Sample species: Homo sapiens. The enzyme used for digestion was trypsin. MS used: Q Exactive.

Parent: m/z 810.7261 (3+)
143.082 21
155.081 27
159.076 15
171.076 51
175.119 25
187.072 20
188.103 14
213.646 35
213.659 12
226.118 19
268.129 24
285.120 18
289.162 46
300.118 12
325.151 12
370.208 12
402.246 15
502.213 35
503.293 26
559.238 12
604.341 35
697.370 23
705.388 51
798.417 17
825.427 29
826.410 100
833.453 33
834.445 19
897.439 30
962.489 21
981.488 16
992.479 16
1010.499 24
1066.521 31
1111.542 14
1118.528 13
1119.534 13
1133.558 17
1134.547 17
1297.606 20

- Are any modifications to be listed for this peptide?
  Yes, namely deamidation on Q6.

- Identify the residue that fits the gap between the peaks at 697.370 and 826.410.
  The step is 129.040; glutamine (Q) with deamidation has residue mass 129.043 and matches it.

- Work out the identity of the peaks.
  175.12: y1, 289.16: y3, 402.25: y4, 503.29: y5, 604.34: y6, 705.39: y7, 833.45: y8, 962.49: y9, 1133.56: y11, 697.37: b5, 826.41: b6, 1010.50: b8, 1111.54: b9, 1297.61: b11, 992.48: b8-H2O, 798.42: a6, 159.08: internal TG, 187.07: internal GE

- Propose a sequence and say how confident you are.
  YRITYQ[Deamidated]PSTGEGNEQTTTIGGR (firm)

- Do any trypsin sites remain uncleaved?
  1 (after R2).

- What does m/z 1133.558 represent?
  The signal at m/z 1133.558 corresponds to y11, namely the last 11 residues (GNEQTTTIGGR), charge 1+.